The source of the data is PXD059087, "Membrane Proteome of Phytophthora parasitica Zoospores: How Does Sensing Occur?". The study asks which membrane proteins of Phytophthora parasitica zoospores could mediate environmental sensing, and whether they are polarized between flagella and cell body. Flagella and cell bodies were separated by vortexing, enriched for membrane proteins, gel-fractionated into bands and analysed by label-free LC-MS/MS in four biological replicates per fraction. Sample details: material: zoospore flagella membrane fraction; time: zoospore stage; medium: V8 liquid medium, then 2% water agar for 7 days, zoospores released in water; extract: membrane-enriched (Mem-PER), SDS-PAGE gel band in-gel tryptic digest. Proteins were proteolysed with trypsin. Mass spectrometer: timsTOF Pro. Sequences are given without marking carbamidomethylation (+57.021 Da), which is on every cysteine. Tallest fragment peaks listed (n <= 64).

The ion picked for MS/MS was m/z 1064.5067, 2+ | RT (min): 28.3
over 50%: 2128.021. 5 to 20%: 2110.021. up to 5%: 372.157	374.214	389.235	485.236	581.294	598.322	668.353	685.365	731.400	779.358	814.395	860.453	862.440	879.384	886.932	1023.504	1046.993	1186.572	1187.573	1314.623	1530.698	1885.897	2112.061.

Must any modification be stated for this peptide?
None to report.

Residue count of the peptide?
Residues: 17.

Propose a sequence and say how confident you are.
#1 LENQISEQYYEQDVLEK 99%

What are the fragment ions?
2128.02 [precursor+]; 598.32 [b5+]; 485.24 [b4+]; 1885.90 [y15+]; 389.24 [y3+]; 860.45 [y7+]; 814.40 [b7+]; 1023.50 [y8+]; 581.29 [b5-NH3+]; 731.40 [y6+]; 1530.70 [y12+]; 685.37 [b6+]; 1186.57 [y9+]; 1314.62 [y10+]

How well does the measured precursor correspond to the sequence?
The computed m/z is 1064.5077; the error is therefore -0.9 ppm.

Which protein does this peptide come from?
Exocyst complex component 6B (AM587_10004346, A0A0W8E0M8), residues 229 to 245; the same sequence is also encoded elsewhere (other genes: 1).